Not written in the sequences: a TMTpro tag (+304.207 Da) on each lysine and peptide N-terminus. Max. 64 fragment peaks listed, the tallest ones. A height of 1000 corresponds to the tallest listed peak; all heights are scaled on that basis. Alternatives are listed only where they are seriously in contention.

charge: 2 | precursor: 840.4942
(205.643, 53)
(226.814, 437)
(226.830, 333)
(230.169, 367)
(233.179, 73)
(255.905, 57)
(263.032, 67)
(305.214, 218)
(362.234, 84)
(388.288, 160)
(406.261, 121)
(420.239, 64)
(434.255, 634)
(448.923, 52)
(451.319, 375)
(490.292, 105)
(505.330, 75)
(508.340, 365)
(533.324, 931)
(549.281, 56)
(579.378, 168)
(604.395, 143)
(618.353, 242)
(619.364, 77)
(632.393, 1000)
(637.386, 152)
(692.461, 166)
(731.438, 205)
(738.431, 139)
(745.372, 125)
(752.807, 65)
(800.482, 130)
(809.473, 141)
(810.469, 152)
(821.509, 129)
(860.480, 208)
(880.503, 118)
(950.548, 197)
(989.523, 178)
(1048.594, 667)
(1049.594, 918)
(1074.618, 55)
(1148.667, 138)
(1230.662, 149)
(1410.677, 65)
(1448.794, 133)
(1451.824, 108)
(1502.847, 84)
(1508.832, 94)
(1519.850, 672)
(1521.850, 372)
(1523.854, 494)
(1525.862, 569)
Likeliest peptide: EVVPAAATEGK - confident, 99%
Molecular formula: C62[13C]14H128N14[15N]4O23 | Calculated mass: 1678.9751 Da | Error: -0.7 ppm | Bond coverage: 9 of 10 | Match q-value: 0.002 | From protein: ABC-type transport system, permease component (Bd0342, Q6MQW1) | Species: Bdellovibrio bacteriovorus | Residues the ladder does not order: P4-A5
Fragment matches:
- 305.214: cleaved tag
- 406.261: a1
- 434.255: b1
- 451.319: y1
- 505.330: a2
- 508.340: y2
- 533.324: b2
- 604.395: a3
- 632.393: b3
- 637.386: y3
- 738.431: y4
- 800.482: b5
- 809.473: y5
- 880.503: y6
- 1048.594: y8

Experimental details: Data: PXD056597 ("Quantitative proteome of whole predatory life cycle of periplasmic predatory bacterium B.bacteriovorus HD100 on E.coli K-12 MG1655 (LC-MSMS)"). The material is from Bdellovibrio bacteriovorus HD100. The sample: strain: HD100 and K-12 MG1655; material: cell pellet; genotype: wild type; medium: Ca/HEPES buffer. Cleavage enzyme: trypsin. Acquisition instrument: Orbitrap Fusion Lumos.